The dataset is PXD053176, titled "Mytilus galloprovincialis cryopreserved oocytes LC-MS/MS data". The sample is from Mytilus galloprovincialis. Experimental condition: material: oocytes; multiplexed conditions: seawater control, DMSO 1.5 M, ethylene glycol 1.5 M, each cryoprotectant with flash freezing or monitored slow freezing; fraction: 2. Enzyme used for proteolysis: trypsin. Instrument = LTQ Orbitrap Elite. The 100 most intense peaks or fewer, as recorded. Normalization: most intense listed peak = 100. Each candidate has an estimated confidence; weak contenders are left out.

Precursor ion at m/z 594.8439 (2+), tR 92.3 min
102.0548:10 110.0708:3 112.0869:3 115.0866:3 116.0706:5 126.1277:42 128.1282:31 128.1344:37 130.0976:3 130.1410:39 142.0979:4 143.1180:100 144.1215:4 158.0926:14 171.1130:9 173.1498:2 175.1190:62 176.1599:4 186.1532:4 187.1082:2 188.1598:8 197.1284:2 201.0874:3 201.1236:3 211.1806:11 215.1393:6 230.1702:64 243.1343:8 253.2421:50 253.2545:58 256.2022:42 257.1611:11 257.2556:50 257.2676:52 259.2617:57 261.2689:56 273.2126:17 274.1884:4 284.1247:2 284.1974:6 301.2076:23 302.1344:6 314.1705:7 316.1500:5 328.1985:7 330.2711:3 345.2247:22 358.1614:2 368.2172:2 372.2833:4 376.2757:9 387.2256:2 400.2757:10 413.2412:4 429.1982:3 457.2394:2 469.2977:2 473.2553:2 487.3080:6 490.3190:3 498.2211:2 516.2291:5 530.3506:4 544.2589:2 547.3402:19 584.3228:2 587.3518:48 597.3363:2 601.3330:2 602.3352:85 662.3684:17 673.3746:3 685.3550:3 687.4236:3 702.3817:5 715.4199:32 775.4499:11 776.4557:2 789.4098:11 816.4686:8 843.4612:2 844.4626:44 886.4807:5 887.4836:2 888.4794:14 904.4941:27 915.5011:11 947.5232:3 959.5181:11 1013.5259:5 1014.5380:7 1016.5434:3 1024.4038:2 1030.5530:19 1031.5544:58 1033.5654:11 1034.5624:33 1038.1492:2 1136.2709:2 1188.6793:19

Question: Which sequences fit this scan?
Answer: [+229.1629]-AVSDLEAVR, 0.99

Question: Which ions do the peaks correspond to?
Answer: 102.0548 (immonium E); 112.0869 (immonium R-NH3); 126.1277 (reporter ion); 128.1282 (reporter ion); 128.1344 (reporter ion); 130.1410 (reporter ion); 158.0926 (y1-NH3); 175.1190 (y1); 230.1702 (tag ion); 257.1611 (y2-NH3); 273.2126 (a1); 274.1884 (y2); 284.1247 (internal-VSD-H2O); 301.2076 (b1); 302.1344 (internal-VSD); 314.1705 (internal-LEA); 316.1500 (internal-SDL); 328.1985 (y3-NH3); 345.2247 (y3); 358.1614 (internal-DLE); 372.2833 (a2); 400.2757 (b2); 413.2412 (internal-LEAV); 429.1982 (internal-DLEA); 457.2394 (y4-NH3); 469.2977 (b3-H2O); 487.3080 (b3); 584.3228 (b4-H2O); 587.3518 (y5); 602.3352 (b4); 685.3550 (y6-NH3); 687.4236 (a5); 702.3817 (y6); 715.4199 (b5); 789.4098 (y7); 816.4686 (a6); 844.4626 (b6); 888.4794 (y8); 915.5011 (b7); 1188.6793 (parent)